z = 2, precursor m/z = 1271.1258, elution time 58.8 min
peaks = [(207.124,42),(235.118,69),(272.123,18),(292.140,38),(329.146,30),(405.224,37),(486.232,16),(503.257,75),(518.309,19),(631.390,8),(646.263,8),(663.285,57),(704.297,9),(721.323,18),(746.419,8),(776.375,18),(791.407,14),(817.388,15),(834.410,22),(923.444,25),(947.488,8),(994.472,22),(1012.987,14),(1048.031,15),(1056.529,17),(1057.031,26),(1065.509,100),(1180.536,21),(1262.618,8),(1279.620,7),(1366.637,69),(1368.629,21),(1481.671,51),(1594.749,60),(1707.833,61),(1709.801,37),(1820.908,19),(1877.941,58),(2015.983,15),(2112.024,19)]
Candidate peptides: {"[Carbamyl]-EVGTPHGIILDSVDAAFIC[Carbamidomethyl]PGSSR": "99%"}
Mods: carbamylation on the N-terminus and carbamidomethylation on C19
Elemental formula: C109H173N31O37S
Error: +1.6 ppm
Matched intensity: 89%
Backbone bonds with an ion: 17 of 23
Measured neutral mass: 2540.237 Da
Peak labels: 1065.509 -> y10, 503.257 -> y5, 235.118 -> internal-PH, 1366.637 -> y13, 1707.833 -> y16, 1594.749 -> y15, 1877.941 -> y18, 663.285 -> y6, 1481.671 -> y14, 207.124 -> internal-PH-CO, 292.140 -> internal-PHG, 405.224 -> internal-PHGI, 329.146 -> b3, 1057.031 -> y20++ M+1, 923.444 -> y8, 994.472 -> y9, 834.410 -> b8, 1180.536 -> y11, 2112.024 -> y20, 518.309 -> internal-PHGII, 1820.908 -> y17, 776.375 -> y7, 721.323 -> b7, 272.123 -> b2, 1056.529 -> y20++, 486.232 -> y5-NH3, 1048.031 -> y20-NH3++, 947.488 -> b9, 646.263 -> y6-NH3, 1262.618 -> b12, 631.390 -> internal-PHGIIL, 1279.620 -> y12

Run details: Sample origin: Homo sapiens. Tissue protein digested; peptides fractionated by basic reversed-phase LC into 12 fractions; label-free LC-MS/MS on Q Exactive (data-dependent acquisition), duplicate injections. Protease: trypsin. The data were collected using HCD fragmentation.